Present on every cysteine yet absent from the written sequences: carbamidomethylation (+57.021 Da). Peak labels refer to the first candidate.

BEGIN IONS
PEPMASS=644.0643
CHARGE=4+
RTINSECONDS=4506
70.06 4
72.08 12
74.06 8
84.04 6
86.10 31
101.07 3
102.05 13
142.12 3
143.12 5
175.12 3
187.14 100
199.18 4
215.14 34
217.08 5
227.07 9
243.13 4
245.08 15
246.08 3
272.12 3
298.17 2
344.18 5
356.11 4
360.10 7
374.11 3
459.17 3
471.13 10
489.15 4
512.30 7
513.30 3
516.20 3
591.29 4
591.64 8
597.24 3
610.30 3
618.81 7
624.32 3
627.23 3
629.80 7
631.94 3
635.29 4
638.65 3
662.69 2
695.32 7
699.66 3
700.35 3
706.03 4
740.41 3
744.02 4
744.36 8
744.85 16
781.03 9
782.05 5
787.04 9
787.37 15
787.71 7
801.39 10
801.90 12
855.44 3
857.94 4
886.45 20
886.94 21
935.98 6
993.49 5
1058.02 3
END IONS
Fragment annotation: 175.12 y1 +R, 512.30 y4 +HLS, 740.41 y6 +LD, 855.44 y7 +D, 629.80 y10++ +HEH, 695.32 y11++ +M, 744.85 y12++ +V, 801.39 y13++ +I, 857.94 y14++ +I, 886.45 y15++ +G, 935.98 y16++ +V, 624.32 y16+++, 993.49 y17++ +D, 1058.02 y18++ +E, 744.02 y19+++ +D, 787.04 y20+++ +E, 215.14 b2 +TL, 344.18 b3 +E, 610.30 y5-NH3, 74.06 a1, 187.14 a2, 227.07 int(ED-H2O), 243.13 int(LE), 245.08 int(ED), 272.12 int(DVG), 360.10 int(DED), 459.17 int(DEDV), 489.15 int(EDED), 72.08 immonium V, 84.04 immonium E-H2O, 86.10 immonium L/I, 102.05 immonium E, 744.36 y19+++ M+1, 801.90 y13++ M+1
Likeliest peptide: TLEDEDVGIIVMHEHDLDHLSR
Conf.: confident
Modifications: none; Molecular formula: C109H173N31O39S; Mass error: +2.1 ppm; Intensity explained: 72%; Bonds covered: 15 of 21; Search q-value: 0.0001; Taxon: Haloferax mediterranei; Order not fixed by the main ion series: T1-L2, H13-H15, L17-D18, H19-S21

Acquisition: The sample was prepared from Haloferax mediterranei ATCC 33500. Conditions of this sample: strain: R-4 (ATCC 33500); material: membrane fraction (detergent micelles); genotype: wild type; treatment: anaerobic with 50 mM nitrate (denitrifying); time: 6 days anaerobic incubation; medium: 20% salt water with 0.5% yeast extract; extract: Triton X-100 solubilised membrane proteins; method: reversed-phase peptide LC, positive ESI QTOF, Auto MS/MS. Protein cleavage by trypsin. Frag. method: CID.